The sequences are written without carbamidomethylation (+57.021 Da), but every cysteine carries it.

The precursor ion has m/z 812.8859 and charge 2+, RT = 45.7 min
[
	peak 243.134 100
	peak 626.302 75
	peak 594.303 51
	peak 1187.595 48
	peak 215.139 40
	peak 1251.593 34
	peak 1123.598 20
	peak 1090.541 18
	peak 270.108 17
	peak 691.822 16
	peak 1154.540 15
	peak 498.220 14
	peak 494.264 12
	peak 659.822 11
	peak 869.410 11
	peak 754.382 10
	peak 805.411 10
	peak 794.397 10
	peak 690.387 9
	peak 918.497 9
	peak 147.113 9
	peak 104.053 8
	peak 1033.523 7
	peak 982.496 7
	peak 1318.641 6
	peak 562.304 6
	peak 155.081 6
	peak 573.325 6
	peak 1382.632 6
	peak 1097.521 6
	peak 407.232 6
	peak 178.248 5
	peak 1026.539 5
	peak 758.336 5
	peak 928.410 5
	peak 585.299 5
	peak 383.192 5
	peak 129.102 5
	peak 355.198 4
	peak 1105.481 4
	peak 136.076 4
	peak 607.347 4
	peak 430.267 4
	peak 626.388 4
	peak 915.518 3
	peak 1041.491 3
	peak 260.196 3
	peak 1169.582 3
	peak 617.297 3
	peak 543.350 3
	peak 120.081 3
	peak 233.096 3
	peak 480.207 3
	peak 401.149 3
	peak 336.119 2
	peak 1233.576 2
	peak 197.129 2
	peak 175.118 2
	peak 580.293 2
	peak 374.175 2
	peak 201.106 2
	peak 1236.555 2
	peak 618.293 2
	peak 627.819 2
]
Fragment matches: 147.113 is y1 +K; 260.196 is y2 +I; 407.232 is y3 +M[Oxidation]; 494.264 is y4 +S; 607.347 is y5 +L; 754.382 is y6 +M[Oxidation]; 869.410 is y7 +D; 982.496 is y8 +L; 1097.521 is y9 +D; 1154.540 is y10 +G; 1251.593 is y11 +P; 626.302 is y11++; 1382.632 is y12 +M; 691.822 is y12++; 243.134 is b2 +IE; 374.175 is b3 +M; 129.102 is y1-H2O; 430.267 is y4-CH4SO; 543.350 is y5-CH4SO; 690.387 is y6-CH4SO; 805.411 is y7-CH4SO; 918.497 is y8-CH4SO; 1033.523 is y9-CH4SO; 1090.541 is y10-CH4SO; 1187.595 is y11-CH4SO; 1233.576 is y11-H2O; 594.303 is y11-CH4SO++; 617.297 is y11-H2O++; 1318.641 is y12-CH4SO; 659.822 is y12-CH4SO++; 215.139 is a2; 155.081 is int(PG); 270.108 is int(PGD); 383.192 is int(PGDL); 401.149 is int(MPGD); 498.220 is int(PGDLD); 104.053 is imm M
Best match: IEMPGDLDM[Oxidation]LSM[Oxidation]IK (confidence 0.99)
Error: +0.9 ppm; Bond coverage: 12 of 13; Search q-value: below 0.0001; Measured neutral mass: 1623.757 Da; Order not shown by the fragments: I1-E2

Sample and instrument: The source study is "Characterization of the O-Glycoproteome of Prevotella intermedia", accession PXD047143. Sample origin: Prevotella intermedia ATCC 25611 = DSM 20706. Conditions of this sample: strain: ATCC 25611. enzyme=trypsin. Recorded on Orbitrap Fusion Lumos.